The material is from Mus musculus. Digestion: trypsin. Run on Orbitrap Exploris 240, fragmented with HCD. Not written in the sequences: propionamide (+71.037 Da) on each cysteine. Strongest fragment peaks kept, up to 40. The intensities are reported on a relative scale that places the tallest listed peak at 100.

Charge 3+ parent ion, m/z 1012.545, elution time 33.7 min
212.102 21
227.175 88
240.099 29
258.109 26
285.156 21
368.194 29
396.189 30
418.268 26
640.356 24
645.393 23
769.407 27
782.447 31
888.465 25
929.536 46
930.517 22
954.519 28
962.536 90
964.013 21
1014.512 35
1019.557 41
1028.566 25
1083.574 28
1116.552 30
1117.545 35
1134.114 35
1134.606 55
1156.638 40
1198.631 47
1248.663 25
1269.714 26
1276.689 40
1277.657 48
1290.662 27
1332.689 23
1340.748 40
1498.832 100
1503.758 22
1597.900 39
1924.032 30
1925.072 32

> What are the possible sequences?
LLEQGVETQNPTQVGTALQVFHNLGTLK, probability 99%

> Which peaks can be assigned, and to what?
1498.832 = y14+, 962.536 = y18++, 227.175 = b2+, 1134.606 = y21++ isotope, 1198.631 = y22++, 929.536 = y8+, 1019.557 = y19++, 1276.689 = y24++, 1340.748 = y12+, 1156.638 = y10+, 1597.900 = y15+, 1134.114 = y21++, 782.447 = y7+, 1924.032 = y18+, 240.099 = internal-EQ-H2O, 1083.574 = y20++, 769.407 = b7+, 258.109 = internal-EQ, 418.268 = y4+, 1269.714 = y11+, 640.356 = b6+, 645.393 = y6+, 285.156 = internal-QGV, 212.102 = internal-NP

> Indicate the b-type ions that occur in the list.
b2, b6 and b7.

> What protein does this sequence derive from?
Conserved oligomeric Golgi complex subunit 5 (Cog5, Q8C0L8), residues 215 to 242.

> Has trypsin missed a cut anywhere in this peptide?
No site was missed.

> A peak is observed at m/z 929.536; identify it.
m/z 929.536 represents y8+, namely the last 8 residues (FHNLGTLK), charge 1+.